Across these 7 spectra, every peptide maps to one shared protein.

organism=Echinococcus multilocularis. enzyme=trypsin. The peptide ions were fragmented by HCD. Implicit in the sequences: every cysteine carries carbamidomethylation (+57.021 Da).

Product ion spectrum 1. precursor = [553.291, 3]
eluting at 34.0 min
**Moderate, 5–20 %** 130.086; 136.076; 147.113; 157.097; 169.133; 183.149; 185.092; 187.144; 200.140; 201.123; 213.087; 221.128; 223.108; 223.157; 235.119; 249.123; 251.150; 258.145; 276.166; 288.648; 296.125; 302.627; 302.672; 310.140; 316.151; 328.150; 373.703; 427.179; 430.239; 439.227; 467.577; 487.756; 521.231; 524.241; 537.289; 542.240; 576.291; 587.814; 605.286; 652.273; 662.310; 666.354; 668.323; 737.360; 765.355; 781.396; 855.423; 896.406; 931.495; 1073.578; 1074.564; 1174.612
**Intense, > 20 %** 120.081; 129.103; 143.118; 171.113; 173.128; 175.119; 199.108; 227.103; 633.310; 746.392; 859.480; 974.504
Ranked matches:
1. GLSPETVDLIGHYTR, 99%
Labelled peaks:
imm. Y: 136.076
a2: 143.118
internal SP-CO: 157.097
b2: 171.113
internal LS-CO: 173.128
y1: 175.119
internal SP: 185.092
internal PE-CO: 199.108
internal LS: 201.123
internal PE: 227.103
b3: 258.145
y2: 276.166
y4(2+): 288.648
internal PET-H2O: 310.140
internal TVD: 316.151
internal PET: 328.150
y6(2+): 373.703
y7(2+): 430.239
y3: 439.227
y12(3+): 467.577
y8(2+): 487.756
y9(2+): 537.289
y4: 576.291
y10(2+): 587.814
y5: 633.310
b7-H2O: 666.354
y6: 746.392
y7: 859.480
y8: 974.504
y9: 1073.578
y10: 1174.612

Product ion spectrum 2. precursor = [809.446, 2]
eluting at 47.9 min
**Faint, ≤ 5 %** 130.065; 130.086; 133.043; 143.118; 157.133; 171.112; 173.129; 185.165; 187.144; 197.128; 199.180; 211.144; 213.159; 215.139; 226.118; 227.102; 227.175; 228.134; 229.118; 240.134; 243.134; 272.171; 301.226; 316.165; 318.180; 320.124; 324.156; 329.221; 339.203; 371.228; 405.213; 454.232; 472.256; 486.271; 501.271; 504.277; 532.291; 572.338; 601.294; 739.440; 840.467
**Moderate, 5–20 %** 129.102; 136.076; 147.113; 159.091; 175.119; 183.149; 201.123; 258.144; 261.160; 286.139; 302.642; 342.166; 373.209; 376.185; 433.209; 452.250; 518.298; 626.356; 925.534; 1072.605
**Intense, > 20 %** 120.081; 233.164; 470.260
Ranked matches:
1. FLDGIFSVIGVPPEK, 99%
Labelled peaks:
imm. F: 120.081
y1-H2O: 129.102
y1-NH3: 130.086
internal GI-CO: 143.118
y1: 147.113
internal GI: 171.112
internal VI-CO: 185.165
internal VP: 197.128
internal LD-CO: 201.123
internal VI: 213.159
internal PE: 227.102
internal LD: 229.118
a2: 233.164
y2-H2O: 258.144
b2: 261.160
internal LDG: 286.139
internal GIF: 318.180
internal PPE: 324.156
y3: 373.209
b3: 376.185
a4: 405.213
b4: 433.209
y4-H2O: 452.250
y4: 470.260
y6: 626.356
y7: 739.440
y9: 925.534
y10: 1072.605

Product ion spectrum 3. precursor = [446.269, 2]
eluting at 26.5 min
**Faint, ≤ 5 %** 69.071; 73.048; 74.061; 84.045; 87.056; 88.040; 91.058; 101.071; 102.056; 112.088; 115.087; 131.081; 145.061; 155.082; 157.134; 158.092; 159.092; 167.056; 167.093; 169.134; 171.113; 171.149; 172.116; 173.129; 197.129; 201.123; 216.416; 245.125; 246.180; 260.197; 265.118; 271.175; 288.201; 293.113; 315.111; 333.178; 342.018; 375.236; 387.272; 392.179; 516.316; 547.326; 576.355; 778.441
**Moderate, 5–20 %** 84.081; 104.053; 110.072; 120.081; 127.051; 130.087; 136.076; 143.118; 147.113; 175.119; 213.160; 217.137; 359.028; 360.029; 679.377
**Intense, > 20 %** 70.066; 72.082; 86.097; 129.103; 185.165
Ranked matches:
1. IVYEVLR, 99%
Labelled peaks:
imm. V: 72.082
imm. E-H2O: 84.045
imm. L/I: 86.097
imm. E: 102.056
imm. R-NH3: 112.088
imm. Y: 136.076
y1-NH3: 158.092
y1: 175.119
a2: 185.165
b2: 213.160
internal YE-CO: 265.118
y2-NH3: 271.175
y2: 288.201
internal YE: 293.113
y3: 387.272
internal VYE: 392.179
y4: 516.316
y5: 679.377
y6: 778.441

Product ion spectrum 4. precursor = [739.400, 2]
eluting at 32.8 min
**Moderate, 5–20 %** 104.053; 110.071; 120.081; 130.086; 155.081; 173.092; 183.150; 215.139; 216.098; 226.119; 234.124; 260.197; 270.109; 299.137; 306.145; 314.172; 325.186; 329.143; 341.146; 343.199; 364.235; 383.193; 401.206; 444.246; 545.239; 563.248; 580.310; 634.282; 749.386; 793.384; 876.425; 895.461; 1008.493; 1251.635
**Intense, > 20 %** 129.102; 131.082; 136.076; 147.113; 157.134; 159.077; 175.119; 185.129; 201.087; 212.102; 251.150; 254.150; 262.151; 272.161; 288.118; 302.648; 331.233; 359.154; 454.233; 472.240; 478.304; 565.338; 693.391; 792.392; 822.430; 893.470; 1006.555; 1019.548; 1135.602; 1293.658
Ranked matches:
1. IASAEIAEQSFALK, 99%
Labelled peaks:
imm. F: 120.081
y1-H2O: 129.102
y1-NH3: 130.086
internal AS-CO: 131.082
y1: 147.113
a2: 157.134
internal AS: 159.077
internal AE-CO: 173.092
b2: 185.129
internal AE: 201.087
internal QS: 216.098
b3-H2O: 254.150
y2: 260.197
internal SAE-H2O: 270.109
b3: 272.161
internal SAE: 288.118
internal SFA: 306.145
internal AEI: 314.172
b4-H2O: 325.186
internal AEQ: 329.143
y3: 331.233
b4: 343.199
internal ASAE: 359.154
internal SAEI: 401.206
a5: 444.246
b5-H2O: 454.233
b5: 472.240
y4: 478.304
y5: 565.338
y6: 693.391
y7: 822.430
y8: 893.470
b9-H2O: 895.461
y9: 1006.555
y10: 1135.602
y12: 1293.658

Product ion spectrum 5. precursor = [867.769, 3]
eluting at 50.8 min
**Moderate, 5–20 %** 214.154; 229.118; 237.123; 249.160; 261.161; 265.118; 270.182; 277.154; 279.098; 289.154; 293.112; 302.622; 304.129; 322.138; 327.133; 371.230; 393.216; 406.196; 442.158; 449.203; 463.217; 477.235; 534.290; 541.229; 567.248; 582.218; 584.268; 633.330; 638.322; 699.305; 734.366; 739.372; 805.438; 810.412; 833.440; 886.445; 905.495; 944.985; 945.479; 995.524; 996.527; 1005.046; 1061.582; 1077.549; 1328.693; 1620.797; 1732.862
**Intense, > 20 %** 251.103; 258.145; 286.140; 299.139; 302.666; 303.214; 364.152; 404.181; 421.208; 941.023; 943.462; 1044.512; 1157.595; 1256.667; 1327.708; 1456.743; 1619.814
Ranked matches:
1. GLDYYTGVIYEAVLTGFTYGDKR, 99%
Labelled peaks:
internal LD: 229.118
internal YT-CO: 237.123
internal IY-CO: 249.160
internal DY-CO: 251.103
a3: 258.145
internal YT: 265.118
internal GVI: 270.182
internal IY: 277.154
internal DY: 279.098
b3: 286.140
internal YE: 293.112
internal YY-CO: 299.139
y2: 303.214
internal YTG-H2O: 304.129
internal YTG: 322.138
internal YY: 327.133
internal YEA: 364.152
internal TGVI: 371.230
internal IYE: 406.196
a4: 421.208
internal DYY: 442.158
b4: 449.203
internal YEAV: 463.217
internal IYEA: 477.235
y5: 638.322
y6: 739.372
y14(2+): 810.412
y7: 886.445
y8: 943.462
y17(2+): 944.985
y17(2+) iso1: 945.479
y18(2+): 995.524
y9: 1044.512
y10: 1157.595
y11: 1256.667
y12: 1327.708
y13: 1456.743
y14: 1619.814

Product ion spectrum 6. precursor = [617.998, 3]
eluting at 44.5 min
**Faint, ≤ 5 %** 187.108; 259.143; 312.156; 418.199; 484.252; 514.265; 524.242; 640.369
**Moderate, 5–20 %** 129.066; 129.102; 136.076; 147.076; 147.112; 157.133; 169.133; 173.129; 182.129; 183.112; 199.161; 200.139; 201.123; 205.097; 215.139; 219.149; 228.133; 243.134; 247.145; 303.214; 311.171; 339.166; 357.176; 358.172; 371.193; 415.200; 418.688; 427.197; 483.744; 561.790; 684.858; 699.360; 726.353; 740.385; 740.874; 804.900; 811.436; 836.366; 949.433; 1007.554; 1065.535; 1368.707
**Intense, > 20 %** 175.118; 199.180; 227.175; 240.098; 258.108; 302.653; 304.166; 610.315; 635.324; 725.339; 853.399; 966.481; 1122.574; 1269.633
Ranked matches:
1. ILEQVFGVIQDCFKR, 99%
Labelled peaks:
y1: 175.118
a2: 199.180
internal QV-CO: 200.139
internal FG: 205.097
internal LE-CO: 215.139
internal VF-CO: 219.149
b2: 227.175
internal QV: 228.133
internal EQ-H2O: 240.098
internal LE: 243.134
internal VF: 247.145
internal EQ: 258.108
y2: 303.214
internal VFG: 304.166
internal EQV-H2O: 339.166
internal EQV: 357.176
internal LEQ: 371.193
y6-H2O(2+): 418.199
y6-NH3(2+): 418.688
y7(2+): 483.744
y9(2+): 561.790
y4: 610.315
y10(2+): 635.324
y11(2+): 684.858
y5: 725.339
y13-NH3(2+): 804.900
y6-NH3: 836.366
y6: 853.399
y7: 966.481
y9: 1122.574
y10: 1269.633
y11: 1368.707

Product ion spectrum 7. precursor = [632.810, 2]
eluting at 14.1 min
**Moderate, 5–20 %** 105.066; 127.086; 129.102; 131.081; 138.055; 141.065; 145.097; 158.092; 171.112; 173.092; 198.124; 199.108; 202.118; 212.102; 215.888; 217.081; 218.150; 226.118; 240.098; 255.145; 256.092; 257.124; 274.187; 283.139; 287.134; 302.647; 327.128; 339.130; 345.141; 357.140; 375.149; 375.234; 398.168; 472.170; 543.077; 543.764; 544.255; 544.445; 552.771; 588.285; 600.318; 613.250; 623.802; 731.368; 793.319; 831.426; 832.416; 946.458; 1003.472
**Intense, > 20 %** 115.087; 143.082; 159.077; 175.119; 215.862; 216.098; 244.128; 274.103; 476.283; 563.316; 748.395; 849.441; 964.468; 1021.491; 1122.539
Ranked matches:
1. AATGDTNASTTVR, 99%
Labelled peaks:
a2: 115.087
internal TG-CO: 131.081
internal TG-H2O: 141.065
b2: 143.082
internal AT-CO: 145.097
y1-NH3: 158.092
internal TG: 159.077
internal AT: 173.092
y1: 175.119
internal TN: 216.098
internal DT: 217.081
b3-H2O: 226.118
b3: 244.128
internal TGD-H2O: 256.092
internal TGD: 274.103
y2: 274.187
b4-H2O: 283.139
internal TNA: 287.134
internal ATGD: 345.141
internal TGDT: 375.149
y3: 375.234
b5-H2O: 398.168
y4: 476.283
y11-H2O(2+): 552.771
y5: 563.316
y12-H2O(2+): 588.285
p-H2O(2+): 623.802
y7-NH3: 731.368
y7: 748.395
y8-H2O: 831.426
y8-NH3: 832.416
y8: 849.441
y9-H2O: 946.458
y9: 964.468
y10-H2O: 1003.472
y10: 1021.491
y11: 1122.539

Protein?
histidine--tRNA ligase (EmuJ_001008100, A0A068YCT0).

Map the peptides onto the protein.
IASAEIAEQSFALK (41-54), ILEQVFGVIQDCFKR (69-83), IVYEVLR (191-197), FLDGIFSVIGVPPEK (213-227), GLSPETVDLIGHYTR (254-268), GLDYYTGVIYEAVLTGFTYGDKR (323-345), AATGDTNASTTVR (434-446).

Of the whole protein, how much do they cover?
A total of 102 of 552 residues (18%).